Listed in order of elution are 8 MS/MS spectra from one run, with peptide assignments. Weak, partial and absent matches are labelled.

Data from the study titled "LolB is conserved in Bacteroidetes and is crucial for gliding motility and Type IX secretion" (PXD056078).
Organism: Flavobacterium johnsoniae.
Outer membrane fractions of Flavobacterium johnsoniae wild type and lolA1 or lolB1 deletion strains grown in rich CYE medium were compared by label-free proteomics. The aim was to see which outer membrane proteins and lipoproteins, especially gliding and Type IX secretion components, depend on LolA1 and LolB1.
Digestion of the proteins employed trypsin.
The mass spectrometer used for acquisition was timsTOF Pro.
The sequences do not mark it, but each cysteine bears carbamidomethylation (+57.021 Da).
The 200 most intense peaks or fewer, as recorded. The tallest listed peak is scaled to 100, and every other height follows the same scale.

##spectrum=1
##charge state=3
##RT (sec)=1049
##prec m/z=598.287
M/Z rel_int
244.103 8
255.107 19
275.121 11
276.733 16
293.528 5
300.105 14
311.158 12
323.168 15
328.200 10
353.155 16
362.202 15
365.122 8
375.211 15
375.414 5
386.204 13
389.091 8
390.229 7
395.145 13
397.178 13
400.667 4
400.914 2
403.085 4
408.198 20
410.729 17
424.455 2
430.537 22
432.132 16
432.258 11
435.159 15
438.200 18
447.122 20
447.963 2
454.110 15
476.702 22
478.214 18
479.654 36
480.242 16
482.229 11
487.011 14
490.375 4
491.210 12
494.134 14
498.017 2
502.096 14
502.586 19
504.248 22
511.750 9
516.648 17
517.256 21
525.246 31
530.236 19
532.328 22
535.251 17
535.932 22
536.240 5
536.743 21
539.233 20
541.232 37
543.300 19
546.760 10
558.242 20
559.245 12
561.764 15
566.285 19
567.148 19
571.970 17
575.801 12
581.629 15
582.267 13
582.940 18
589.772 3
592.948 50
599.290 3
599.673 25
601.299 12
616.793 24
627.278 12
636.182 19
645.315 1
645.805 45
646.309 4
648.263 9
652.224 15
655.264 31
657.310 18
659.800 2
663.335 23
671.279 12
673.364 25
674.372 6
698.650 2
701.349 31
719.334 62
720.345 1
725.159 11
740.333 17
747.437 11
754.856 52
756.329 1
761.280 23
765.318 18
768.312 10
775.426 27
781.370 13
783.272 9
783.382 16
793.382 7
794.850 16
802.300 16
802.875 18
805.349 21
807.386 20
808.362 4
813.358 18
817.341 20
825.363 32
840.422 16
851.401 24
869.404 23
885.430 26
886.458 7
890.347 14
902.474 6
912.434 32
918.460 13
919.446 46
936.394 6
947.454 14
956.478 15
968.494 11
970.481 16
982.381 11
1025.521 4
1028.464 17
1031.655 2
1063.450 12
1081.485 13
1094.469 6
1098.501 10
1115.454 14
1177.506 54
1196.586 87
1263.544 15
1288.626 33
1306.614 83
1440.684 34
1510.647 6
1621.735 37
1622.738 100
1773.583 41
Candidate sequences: none found
Precursor neutral mass: 1791.839 Da

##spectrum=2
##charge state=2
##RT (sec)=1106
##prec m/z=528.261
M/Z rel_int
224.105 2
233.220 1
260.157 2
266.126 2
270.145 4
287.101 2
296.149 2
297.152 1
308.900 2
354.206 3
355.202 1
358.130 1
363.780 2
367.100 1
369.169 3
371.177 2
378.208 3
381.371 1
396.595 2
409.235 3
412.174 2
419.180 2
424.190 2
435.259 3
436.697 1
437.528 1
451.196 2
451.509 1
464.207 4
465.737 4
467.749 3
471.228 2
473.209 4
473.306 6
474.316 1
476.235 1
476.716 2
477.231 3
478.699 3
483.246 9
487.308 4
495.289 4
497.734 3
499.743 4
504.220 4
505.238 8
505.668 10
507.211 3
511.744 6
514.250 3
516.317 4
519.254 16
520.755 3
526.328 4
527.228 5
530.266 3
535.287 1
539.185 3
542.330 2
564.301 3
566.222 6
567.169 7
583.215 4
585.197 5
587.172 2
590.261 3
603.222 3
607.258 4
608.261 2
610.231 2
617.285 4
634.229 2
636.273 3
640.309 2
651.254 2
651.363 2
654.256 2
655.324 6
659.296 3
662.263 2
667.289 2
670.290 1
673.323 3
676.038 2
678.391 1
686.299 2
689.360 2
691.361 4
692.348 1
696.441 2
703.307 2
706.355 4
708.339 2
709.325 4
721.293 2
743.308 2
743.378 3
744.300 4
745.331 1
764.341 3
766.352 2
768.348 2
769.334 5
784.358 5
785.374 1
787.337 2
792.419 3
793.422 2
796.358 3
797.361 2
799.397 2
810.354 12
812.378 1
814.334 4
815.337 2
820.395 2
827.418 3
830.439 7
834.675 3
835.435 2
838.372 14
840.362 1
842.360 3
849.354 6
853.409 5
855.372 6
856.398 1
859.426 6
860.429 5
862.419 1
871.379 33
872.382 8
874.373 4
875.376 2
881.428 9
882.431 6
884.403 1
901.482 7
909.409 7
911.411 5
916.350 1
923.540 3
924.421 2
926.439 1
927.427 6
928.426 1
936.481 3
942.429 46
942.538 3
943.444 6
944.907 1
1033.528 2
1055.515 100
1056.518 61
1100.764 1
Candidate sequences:
* LAYMTEEAK (very low)
Precursor neutral mass: 1054.507 Da
Peak labels:
- 476.235: y4
- 519.254: prec-H2O 2+
- 709.325: b6
- 838.372: b7
- 871.379: y7
- 872.382: y7 iso1
- 909.409: b8
- 924.421: y8-H2O
- 942.429: y8
- 1055.515: prec
- 1056.518: prec iso1

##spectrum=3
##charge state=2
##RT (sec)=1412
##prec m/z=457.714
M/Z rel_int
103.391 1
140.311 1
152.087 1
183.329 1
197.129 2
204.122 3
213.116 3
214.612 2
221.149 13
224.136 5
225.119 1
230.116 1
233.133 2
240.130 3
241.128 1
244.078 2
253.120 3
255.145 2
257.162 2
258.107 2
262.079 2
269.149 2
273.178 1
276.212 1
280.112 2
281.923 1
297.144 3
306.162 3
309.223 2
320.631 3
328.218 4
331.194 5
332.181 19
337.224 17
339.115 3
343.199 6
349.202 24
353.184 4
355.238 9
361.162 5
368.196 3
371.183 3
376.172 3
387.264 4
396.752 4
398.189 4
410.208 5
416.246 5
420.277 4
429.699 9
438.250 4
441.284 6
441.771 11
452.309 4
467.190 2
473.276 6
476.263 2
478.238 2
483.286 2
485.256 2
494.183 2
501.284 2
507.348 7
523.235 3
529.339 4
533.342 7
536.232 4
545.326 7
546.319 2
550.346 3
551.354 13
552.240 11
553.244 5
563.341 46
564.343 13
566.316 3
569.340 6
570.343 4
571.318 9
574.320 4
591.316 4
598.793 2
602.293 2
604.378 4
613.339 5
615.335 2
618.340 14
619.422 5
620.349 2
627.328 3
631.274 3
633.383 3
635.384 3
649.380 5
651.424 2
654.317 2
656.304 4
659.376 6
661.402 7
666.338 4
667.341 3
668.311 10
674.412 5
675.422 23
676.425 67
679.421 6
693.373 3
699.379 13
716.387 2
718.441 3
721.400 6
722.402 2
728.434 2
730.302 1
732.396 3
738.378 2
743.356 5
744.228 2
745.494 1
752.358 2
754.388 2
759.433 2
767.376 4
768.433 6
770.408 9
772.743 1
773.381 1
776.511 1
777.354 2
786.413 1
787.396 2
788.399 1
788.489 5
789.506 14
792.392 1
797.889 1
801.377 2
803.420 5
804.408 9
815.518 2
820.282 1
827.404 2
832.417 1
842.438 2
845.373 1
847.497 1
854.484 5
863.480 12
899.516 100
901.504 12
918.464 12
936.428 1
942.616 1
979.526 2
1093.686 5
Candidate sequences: no reliable match
Precursor neutral mass: 913.413 Da

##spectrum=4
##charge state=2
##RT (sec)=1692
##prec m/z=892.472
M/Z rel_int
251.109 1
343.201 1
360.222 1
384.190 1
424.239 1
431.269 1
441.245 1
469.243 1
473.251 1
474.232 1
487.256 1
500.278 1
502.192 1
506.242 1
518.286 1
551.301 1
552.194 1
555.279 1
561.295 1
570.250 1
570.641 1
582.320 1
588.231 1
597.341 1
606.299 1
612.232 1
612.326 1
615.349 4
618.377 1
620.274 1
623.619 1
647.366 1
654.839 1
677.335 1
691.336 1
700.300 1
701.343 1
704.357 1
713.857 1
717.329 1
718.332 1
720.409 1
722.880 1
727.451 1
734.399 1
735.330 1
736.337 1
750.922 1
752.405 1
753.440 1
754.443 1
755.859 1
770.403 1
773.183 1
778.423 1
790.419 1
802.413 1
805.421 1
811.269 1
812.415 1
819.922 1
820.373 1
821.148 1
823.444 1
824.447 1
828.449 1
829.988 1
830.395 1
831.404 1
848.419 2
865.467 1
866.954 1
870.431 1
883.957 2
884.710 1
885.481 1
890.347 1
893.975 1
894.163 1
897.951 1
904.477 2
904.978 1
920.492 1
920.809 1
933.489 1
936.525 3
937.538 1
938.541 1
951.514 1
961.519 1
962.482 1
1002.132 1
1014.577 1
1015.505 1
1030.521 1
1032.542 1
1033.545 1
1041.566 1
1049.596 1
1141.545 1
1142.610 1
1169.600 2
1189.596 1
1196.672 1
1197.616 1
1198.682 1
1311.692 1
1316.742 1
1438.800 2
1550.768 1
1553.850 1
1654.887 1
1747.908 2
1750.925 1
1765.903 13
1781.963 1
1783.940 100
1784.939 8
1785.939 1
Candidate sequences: no reliable match
Precursor neutral mass: 1782.929 Da

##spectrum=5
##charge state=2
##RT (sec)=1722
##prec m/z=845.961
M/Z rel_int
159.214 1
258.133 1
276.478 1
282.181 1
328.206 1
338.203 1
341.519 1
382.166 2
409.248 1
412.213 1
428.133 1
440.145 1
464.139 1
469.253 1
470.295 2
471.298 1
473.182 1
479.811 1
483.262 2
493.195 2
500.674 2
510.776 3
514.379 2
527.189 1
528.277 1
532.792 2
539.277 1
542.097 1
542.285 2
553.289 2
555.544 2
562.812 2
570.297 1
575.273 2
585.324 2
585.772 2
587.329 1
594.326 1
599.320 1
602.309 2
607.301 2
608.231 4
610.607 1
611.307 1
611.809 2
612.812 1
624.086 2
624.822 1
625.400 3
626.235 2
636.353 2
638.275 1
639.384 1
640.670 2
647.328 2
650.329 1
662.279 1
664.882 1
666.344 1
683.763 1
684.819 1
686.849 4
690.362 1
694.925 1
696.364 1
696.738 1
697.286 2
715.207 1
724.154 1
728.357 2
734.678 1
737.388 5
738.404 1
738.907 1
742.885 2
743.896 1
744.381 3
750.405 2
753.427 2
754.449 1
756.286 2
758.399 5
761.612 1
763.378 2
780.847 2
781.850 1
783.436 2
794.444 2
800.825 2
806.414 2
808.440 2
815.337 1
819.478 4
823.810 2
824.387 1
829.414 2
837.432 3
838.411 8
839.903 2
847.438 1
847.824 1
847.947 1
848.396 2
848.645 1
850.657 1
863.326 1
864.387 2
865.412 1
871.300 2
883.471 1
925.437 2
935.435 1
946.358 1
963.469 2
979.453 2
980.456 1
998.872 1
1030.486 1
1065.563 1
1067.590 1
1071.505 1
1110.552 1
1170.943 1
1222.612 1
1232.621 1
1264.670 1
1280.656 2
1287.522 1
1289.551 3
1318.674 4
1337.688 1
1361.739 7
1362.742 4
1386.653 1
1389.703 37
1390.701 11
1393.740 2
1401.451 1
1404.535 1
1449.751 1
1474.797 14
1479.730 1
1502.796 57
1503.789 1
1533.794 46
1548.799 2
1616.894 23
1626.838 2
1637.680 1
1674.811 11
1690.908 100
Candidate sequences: unknown
Precursor neutral mass: 1689.907 Da

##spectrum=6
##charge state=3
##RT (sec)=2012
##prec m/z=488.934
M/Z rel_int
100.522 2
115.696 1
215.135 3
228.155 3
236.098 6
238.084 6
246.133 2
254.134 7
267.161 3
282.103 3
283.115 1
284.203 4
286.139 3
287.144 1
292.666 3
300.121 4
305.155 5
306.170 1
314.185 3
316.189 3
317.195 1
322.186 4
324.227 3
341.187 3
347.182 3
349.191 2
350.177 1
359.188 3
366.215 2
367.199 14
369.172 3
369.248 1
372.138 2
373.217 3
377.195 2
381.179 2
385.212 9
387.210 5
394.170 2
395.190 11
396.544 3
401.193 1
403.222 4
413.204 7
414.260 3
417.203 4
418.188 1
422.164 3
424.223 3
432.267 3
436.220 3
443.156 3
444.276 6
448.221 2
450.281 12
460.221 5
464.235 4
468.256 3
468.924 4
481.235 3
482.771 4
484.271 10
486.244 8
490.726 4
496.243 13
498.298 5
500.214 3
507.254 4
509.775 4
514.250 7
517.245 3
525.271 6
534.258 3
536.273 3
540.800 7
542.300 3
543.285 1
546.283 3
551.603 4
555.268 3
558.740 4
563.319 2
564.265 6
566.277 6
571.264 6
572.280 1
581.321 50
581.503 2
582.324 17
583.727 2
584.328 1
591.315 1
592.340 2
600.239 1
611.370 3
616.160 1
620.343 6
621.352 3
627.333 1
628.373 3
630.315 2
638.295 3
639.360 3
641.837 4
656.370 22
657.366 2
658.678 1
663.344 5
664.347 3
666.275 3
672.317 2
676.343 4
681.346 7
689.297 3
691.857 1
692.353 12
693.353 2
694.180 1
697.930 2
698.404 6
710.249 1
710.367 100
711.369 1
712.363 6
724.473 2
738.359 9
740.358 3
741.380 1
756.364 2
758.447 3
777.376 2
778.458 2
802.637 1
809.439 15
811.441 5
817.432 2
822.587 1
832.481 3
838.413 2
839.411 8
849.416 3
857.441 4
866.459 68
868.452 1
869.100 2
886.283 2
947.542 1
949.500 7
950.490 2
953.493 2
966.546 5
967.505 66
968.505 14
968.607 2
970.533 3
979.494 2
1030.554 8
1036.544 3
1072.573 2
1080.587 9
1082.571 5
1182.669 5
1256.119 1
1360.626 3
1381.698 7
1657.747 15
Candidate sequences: unknown
Precursor neutral mass: 1463.780 Da

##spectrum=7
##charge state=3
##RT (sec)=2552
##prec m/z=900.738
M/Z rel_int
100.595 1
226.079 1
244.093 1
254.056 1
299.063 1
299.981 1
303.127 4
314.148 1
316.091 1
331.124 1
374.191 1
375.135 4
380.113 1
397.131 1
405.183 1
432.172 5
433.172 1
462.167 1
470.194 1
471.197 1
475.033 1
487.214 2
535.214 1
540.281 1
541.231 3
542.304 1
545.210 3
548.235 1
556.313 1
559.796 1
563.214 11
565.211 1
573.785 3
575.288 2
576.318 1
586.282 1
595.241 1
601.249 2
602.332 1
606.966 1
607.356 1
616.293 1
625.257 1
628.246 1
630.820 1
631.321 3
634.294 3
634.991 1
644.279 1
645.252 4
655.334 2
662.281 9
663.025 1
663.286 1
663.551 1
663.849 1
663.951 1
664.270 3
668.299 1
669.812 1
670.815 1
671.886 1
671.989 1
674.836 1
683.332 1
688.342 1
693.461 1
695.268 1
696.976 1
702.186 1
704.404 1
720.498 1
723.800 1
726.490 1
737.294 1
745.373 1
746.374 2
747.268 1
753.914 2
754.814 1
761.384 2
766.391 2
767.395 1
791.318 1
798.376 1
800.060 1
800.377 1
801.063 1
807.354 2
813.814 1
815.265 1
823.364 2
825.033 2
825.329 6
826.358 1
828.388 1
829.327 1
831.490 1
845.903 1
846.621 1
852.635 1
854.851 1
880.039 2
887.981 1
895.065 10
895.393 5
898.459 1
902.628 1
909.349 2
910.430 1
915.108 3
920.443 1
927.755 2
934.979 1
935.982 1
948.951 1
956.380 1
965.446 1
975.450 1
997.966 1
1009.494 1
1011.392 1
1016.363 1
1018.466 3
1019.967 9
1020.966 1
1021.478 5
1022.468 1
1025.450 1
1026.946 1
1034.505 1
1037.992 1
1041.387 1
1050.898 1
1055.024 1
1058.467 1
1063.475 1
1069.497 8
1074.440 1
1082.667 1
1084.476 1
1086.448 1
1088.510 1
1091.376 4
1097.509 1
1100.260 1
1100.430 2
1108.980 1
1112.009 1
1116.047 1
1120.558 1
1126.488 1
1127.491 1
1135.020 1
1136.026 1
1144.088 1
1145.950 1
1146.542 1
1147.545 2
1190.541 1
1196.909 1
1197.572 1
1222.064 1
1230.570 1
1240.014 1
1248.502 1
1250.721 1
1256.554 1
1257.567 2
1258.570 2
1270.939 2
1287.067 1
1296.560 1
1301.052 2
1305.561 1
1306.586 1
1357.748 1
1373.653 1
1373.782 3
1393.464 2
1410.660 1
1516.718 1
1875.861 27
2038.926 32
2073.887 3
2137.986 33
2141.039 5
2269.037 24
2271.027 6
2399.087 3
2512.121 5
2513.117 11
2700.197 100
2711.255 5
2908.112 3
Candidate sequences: unassigned
Precursor neutral mass: 2699.192 Da

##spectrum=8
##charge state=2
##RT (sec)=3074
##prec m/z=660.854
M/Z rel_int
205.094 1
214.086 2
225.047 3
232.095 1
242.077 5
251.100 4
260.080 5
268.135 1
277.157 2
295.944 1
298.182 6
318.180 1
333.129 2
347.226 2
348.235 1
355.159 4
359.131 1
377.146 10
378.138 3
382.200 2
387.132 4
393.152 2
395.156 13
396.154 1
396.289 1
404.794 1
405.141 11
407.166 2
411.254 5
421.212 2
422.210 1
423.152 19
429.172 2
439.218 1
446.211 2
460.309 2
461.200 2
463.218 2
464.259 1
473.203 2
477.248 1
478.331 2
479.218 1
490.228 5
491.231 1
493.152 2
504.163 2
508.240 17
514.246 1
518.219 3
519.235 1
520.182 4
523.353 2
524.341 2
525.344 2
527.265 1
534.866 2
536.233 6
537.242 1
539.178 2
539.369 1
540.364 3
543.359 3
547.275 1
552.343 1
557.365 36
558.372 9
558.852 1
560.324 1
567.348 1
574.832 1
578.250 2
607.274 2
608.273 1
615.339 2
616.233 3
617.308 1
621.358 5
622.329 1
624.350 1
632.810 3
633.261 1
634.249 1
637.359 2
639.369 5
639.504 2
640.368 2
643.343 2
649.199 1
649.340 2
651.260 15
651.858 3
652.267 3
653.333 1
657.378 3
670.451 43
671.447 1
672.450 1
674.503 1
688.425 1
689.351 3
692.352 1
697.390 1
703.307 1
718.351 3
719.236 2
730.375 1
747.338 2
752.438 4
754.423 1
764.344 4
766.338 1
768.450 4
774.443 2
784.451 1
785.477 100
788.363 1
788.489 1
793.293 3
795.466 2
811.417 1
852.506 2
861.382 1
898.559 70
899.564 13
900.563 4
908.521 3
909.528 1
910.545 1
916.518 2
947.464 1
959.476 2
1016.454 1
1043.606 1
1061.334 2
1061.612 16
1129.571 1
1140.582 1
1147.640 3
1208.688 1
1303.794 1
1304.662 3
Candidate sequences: none found
Precursor neutral mass: 1319.693 Da